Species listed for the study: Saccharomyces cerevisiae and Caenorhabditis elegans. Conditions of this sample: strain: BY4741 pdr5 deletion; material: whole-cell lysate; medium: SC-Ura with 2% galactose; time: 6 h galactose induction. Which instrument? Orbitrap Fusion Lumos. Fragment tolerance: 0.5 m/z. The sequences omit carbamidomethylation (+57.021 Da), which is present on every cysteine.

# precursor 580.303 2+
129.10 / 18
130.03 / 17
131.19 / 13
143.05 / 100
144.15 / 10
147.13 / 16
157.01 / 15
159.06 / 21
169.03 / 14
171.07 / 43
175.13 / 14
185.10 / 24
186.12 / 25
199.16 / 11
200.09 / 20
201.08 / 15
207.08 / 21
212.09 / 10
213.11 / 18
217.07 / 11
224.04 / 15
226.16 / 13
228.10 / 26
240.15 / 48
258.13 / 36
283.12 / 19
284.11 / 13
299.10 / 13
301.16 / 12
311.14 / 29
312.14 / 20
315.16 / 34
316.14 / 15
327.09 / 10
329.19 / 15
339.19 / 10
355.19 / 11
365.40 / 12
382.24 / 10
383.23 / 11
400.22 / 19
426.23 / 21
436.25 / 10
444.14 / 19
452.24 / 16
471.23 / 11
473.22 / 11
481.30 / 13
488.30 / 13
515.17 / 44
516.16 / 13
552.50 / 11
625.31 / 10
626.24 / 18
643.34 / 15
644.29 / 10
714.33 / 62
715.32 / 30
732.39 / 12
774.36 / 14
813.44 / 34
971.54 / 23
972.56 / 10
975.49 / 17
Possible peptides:
1. QGEEAKK[Acetyl]AEK [about even]
2. [Acetyl]-QGEEAKKAEK [less likely]
3. QGEEAKKAEK[Acetyl] [less likely]
Peak identities under the best match:
147.13,y1
186.12,b2
315.16,b3
444.14,b4
515.17,b5
643.34,b6
813.44,b7
129.10,y1-H2O
258.13,y2-H2O
329.19,y3-H2O
169.03,b2-NH3
426.23,b4-H2O
625.31,b6-H2O
516.16,b5 iso1